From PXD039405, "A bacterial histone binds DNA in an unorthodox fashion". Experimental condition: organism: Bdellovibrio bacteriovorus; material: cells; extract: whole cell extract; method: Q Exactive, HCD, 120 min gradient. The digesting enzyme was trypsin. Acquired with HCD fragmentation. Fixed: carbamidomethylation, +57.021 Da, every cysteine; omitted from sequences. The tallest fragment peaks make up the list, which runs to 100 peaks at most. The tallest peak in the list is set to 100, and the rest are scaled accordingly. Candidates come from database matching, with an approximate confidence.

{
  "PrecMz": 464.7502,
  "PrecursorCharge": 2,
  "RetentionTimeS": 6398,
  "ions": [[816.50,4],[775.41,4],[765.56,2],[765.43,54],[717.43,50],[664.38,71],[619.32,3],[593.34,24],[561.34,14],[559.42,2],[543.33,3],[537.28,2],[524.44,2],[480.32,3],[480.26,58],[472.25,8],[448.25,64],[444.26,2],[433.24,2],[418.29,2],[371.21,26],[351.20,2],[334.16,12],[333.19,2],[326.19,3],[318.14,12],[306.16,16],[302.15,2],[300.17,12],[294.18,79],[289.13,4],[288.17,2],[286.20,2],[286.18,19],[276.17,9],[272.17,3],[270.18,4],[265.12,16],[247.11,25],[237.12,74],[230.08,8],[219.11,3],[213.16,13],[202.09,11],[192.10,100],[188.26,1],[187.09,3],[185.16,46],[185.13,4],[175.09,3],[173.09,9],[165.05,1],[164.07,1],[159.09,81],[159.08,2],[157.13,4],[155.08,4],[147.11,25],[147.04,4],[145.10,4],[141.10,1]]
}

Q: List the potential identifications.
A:
- YTALWFK | 99%

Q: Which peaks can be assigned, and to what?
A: 159.09 = imm(W); 294.18 = y2; 237.12 = a2; 664.38 = y5; 480.26 = y3; 765.43 = y6; 371.21 = internal ALW; 247.11 = b2-18; 147.11 = y1; 593.34 = y4; 286.18 = internal TAL; 265.12 = b2; 306.16 = internal WF-28; 318.14 = b3-18; 300.17 = internal LW; 334.16 = internal WF; 276.17 = y2-18; 173.09 = internal TA; 472.25 = internal TALW; 157.13 = internal AL-28; 145.10 = internal TA-28; 185.13 = internal AL; 155.08 = internal TA-18; 272.17 = internal LW-28

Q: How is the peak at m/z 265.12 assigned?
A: Peak m/z 265.12 -> b2: the first 2 residues (YT), charge 1+.